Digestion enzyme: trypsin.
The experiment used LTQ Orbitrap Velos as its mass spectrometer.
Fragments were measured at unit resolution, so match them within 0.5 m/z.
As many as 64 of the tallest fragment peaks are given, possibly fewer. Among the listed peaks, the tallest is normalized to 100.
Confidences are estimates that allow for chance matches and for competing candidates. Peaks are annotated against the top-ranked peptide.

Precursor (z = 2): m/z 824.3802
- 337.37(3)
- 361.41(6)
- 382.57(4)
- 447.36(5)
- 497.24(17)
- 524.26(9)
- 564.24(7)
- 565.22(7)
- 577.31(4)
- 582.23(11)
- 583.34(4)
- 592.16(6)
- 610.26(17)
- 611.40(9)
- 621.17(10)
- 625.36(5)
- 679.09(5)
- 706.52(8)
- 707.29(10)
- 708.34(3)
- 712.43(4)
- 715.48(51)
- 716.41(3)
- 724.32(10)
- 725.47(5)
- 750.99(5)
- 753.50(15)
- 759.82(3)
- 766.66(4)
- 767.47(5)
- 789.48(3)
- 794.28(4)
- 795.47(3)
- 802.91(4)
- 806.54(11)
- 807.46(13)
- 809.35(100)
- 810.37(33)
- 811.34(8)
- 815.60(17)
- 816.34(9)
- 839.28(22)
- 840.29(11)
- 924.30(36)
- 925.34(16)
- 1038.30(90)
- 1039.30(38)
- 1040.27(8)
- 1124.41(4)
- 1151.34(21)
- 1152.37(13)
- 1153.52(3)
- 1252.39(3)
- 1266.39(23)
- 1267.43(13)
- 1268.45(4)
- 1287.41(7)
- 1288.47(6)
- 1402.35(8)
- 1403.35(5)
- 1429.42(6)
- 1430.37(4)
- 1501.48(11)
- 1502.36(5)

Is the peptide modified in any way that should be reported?
No reportable modification.

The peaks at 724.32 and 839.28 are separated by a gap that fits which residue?
Here the gap is 114.96, a match for aspartate (D) with its residue mass of 115.03.

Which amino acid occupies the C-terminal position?
K, that is, lysine.

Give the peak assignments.
  524.26 y4
  625.36 y5 +T
  712.43 y6 +S
  809.35 y7 +P
  924.30 y8 +D
  1038.30 y9 +N
  1151.34 y10 +I
  1266.39 y11 +D
  715.48 y12(2+) +Y
  750.99 y13(2+) +A
  497.24 b4
  610.26 b5 +I
  724.32 b6 +N
  839.28 b7 +D
  1124.41 b10 +PST
  1287.41 b11 +Y
  1402.35 b12 +D
  1501.48 b13 +V
  592.16 b5-H2O
  707.29 b6-NH3
  582.23 a5
  815.60 precursor-H2O(2+)
  816.34 precursor-NH3(2+)
  611.40 b5 iso1
  708.34 b6-NH3 iso1
  725.47 b6 iso1
  810.37 y7 iso1
  840.29 b7 iso1
  925.34 y8 iso1
  1039.30 y9 iso1
  1152.37 y10 iso1
  1267.43 y11 iso1
  1288.47 b11 iso1
  1403.35 b12 iso1
  1502.36 b13 iso1

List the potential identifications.
FAYDINDPSTYDVK - very strong, 99%

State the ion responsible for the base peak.
Peak m/z 809.35 -> y7: the last 7 residues (PSTYDVK), charge 1+.